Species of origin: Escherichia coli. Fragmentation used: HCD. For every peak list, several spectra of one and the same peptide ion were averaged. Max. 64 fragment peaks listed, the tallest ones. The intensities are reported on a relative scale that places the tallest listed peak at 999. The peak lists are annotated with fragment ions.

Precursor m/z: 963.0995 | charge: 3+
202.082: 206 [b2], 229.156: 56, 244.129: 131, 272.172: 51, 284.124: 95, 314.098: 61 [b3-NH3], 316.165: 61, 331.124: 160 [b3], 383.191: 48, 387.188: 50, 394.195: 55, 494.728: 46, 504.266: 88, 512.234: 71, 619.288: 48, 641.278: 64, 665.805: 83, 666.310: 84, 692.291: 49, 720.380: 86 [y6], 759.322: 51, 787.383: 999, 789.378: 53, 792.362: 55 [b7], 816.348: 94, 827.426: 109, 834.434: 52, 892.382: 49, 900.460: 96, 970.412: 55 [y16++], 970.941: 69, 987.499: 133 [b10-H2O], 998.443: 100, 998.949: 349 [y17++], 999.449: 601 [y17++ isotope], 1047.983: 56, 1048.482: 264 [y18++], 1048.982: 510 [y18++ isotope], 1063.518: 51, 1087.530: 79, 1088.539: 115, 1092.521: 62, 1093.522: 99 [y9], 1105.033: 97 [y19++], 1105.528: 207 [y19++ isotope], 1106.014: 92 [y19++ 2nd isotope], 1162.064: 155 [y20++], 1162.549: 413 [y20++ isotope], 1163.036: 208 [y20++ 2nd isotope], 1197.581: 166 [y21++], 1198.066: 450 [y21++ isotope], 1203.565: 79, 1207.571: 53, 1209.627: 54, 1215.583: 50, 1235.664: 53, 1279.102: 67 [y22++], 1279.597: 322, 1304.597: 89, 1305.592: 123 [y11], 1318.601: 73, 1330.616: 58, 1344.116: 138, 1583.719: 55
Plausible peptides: {"SNEYANLVGGERYEPDEEN[Deamidated]PMLGFR": "70%", "SNEYAN[Deamidated]LVGGERYEPDEENPMLGFR": "20%"}
The peaks do not settle the modification site.
Protein match: Phosphoenolpyruvate synthase (ppsA, P23538)
Location: 584-608
Taxon: Escherichia coli